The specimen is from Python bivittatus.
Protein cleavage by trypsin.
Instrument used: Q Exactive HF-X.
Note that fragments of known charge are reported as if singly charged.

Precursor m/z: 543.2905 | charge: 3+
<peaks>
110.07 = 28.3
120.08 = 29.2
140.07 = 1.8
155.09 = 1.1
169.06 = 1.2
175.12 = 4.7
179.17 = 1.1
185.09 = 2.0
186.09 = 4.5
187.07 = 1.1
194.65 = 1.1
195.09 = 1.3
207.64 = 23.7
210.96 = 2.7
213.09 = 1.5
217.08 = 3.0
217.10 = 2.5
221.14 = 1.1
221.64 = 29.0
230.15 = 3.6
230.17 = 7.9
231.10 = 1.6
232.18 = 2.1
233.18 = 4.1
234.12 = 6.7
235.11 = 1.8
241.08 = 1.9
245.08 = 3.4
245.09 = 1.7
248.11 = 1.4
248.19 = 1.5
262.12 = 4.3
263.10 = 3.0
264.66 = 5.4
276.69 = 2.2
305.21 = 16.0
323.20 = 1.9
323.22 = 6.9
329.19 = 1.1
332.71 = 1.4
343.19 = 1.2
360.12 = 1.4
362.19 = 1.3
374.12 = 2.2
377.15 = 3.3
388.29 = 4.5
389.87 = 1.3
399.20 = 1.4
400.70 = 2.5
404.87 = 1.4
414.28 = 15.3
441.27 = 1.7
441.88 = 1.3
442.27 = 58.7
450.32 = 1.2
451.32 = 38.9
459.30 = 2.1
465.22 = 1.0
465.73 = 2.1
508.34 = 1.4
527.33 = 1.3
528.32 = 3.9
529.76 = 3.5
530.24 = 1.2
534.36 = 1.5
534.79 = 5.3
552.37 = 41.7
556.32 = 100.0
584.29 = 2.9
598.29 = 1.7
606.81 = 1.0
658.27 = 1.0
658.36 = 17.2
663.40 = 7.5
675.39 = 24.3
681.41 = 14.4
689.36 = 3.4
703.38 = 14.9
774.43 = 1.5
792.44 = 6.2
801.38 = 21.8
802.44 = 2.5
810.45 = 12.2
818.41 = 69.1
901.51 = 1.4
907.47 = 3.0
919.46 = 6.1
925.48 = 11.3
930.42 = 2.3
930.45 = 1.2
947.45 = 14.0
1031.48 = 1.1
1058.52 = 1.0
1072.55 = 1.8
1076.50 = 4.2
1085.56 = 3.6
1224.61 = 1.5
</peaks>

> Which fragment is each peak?
imm. H (110.07); imm. F (120.08); internal-ET-H2O (213.09); internal-DE-CO (217.08); b1 2+ (221.64); internal-ET (231.10); internal-NF-CO (234.12); internal-FD-CO (235.11); internal-DE (245.08); internal-NF (262.12); internal-FD (263.10); y2 2+ (276.69); intact tag (305.21); internal-DEE (374.12); internal-NFD (377.15); b4-H2O 2+ (400.70); a1 (414.28); b1 (442.27); y1 (451.32); b5-H2O 2+ (465.22); a2 (528.32); b6-NH3 2+ (530.24); y2-H2O (534.36); y2 (552.37); b2 (556.32); y3-H2O (663.40); a3 (675.39); y3 (681.41); b3 (703.38); y4-H2O (792.44); b4-NH3 (801.38); y4 (810.45); b4 (818.41); y5-H2O (907.47); a5 (919.46); y5 (925.48); b5-NH3 (930.42); b5 (947.45); y6 (1072.55); b6 (1076.50)

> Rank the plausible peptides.
[TMTpro]-HNFDEETK[TMTpro]
Confidence: very high, 99%

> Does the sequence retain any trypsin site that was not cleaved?
Count: 0.

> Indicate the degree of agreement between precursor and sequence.
From the calculated m/z, 543.2906, an error of -0.1 ppm follows.

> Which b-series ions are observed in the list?
b1, b2, b3, b4, b5 and b6.

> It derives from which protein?
NADH dehydrogenase [ubiquinone] 1 alpha subcomplex subunit 13 (NDUFA13, A0A9F2QZF5), residues 91 to 98.